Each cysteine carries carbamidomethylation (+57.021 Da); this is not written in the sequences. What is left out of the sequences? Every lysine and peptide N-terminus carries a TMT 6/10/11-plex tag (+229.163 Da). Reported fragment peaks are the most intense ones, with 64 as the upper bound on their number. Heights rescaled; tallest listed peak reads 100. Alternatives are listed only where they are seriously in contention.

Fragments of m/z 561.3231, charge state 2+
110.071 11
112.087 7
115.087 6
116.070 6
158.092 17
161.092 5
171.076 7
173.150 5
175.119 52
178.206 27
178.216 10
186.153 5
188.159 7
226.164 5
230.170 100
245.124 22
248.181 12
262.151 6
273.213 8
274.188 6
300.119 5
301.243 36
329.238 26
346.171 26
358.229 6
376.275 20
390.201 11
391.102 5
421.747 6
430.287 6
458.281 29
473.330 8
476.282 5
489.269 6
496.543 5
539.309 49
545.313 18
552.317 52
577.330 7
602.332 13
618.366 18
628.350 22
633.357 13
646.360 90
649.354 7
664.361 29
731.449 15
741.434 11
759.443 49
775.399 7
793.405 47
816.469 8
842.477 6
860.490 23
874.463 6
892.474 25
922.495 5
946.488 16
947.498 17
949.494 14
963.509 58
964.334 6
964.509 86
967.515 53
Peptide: VQ[Deamidated]STITSR
How sure: secure, 99%
Modifications: deamidation on Q2
Bonds covered: 7 of 7
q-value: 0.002
Taxon: Felis catus
Precursor neutral mass: 1120.632 Da
Fragment annotation: {"Imm-R-NH3": 112.087, "y1-NH3": 158.092, "y1": 175.119, "whole tag": 230.170, "y2-NH3": 245.124, "y2": 262.151, "a1": 301.243, "b1": 329.238, "y3-NH3": 346.171, "a2": 430.287, "b2": 458.281, "y4": 476.282, "b3": 545.313, "parent-H2O²⁺": 552.317, "y5": 577.330, "a4": 618.366, "b4-H2O": 628.350, "b4": 646.360, "y6": 664.361, "a5": 731.449, "b5-H2O": 741.434, "b5": 759.443, "y7-H2O": 775.399, "y7": 793.405, "b6-H2O": 842.477, "b6": 860.490}

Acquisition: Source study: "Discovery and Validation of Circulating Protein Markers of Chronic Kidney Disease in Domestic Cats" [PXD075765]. Sample: Felis catus. Cleavage enzyme: trypsin. The measurements were made on Orbitrap Fusion Lumos.